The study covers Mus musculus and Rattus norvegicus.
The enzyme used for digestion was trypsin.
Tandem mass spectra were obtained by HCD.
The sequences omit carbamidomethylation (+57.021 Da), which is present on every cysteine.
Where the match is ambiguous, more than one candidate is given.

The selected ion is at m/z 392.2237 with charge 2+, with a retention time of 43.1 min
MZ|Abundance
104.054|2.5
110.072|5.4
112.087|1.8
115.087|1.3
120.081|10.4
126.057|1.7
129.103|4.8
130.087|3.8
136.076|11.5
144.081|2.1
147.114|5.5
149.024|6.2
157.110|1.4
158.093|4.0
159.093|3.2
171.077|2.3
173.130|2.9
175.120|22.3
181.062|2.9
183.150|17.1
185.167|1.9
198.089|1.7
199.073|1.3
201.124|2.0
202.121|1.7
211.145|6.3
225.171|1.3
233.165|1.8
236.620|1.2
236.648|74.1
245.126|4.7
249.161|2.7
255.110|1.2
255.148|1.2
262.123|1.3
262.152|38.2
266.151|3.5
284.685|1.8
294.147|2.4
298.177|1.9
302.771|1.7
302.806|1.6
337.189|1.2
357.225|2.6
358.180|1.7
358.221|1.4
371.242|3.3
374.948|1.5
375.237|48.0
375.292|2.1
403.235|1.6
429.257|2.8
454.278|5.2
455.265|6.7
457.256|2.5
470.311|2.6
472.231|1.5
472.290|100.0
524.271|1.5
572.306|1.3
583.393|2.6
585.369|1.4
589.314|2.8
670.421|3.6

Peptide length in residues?
The peptide is 7 residues long.

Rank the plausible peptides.
(-17.03)-QSLPLSR
Reliability: 99%

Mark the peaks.
175.120: y1 +R
262.152: y2 +S
375.237: y3 +L
472.290: y4 +P
236.648: y4++
585.369: y5 +L
199.073: b2 +(-17.03)-QS
157.110: y1-H2O
158.093: y1-NH3
245.126: y2-NH3
357.225: y3-H2O
454.278: y4-H2O
455.265: y4-NH3
181.062: b2-H2O
294.147: b3-H2O
171.077: a2
173.130: internal-SL-CO
183.150: internal-LP-CO
201.124: internal-SL
211.145: internal-LP
298.177: internal-SLP
112.087: imm R-NH3

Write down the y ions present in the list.
y1, y2, y3, y4 and y5.

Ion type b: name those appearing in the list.
b2.